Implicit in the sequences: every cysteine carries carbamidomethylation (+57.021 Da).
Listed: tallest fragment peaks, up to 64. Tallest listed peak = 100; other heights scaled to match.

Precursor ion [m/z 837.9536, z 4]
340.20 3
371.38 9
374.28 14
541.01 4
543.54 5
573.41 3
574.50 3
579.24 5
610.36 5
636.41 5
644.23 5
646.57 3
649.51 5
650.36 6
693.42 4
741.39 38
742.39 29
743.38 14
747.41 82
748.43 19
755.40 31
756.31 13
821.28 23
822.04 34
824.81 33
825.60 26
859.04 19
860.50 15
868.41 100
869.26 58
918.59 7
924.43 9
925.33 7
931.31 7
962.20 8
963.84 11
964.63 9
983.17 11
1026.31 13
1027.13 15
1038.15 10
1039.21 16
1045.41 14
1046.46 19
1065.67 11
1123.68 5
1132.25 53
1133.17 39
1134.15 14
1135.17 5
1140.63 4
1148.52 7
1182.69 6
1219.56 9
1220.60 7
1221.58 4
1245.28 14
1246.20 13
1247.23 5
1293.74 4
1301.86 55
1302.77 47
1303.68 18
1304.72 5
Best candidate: VLLSLEHGLWAPNLHFHSPNPEIPALLDGR(+6)
Posterior probability: 90%
Modified residues: a heavy SILAC label on R30
Theoretical neutral mass: 3347.7874 Da
Backbone bonds with an ion: 11 of 29
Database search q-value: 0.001
Protein: Fatty acid synthase (FASN, P49327)
Protein positions: 344-373
Protein's organism: Homo sapiens
Precursor neutral mass: 3347.785 Da
Residues the ladder does not order: V1-L2, L3-W10, P12-H17, P19-N20, P21-E22, L26-D28, G29-R30
Interpreted peaks: 868.41 is b23(3+), 747.41 is y7, 1301.86 is b23(2+), 1132.25 is b20(2+), 755.40 is b20(3+), 748.43 is y7+i, 1046.46 is y28(3+), 860.50 is y8, 374.28 is y7(2+), 1245.28 is b22(2+), 983.17 is b17(2+), 1065.67 is y19(2+), 1038.15 is b28(3+), 924.43 is b25(3+), 1219.56 is b11, 1220.60 is b11+i, 1148.52 is b10, 650.36 is y6, 1182.69 is y11-18, 579.24 is y5, 649.51 is y12(2+)

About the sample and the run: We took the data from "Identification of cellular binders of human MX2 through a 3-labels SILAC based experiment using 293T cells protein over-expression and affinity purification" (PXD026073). The material is from Homo sapiens. SILAC-labelled 293T cells transfected with tagged constructs; streptavidin affinity purification; pooled samples on SDS-PAGE, in-gel trypsin digestion; nanoLC C18 reversed phase, Orbitrap Velos Pro, data-dependent Top20 CID. Sample conditions: strain: 293T; material: cell lysate; extract: streptavidin affinity purification. Peptides were produced with trypsin as the protease. Instrument = LTQ Orbitrap Velos. Fragment tolerance: 0.5 m/z.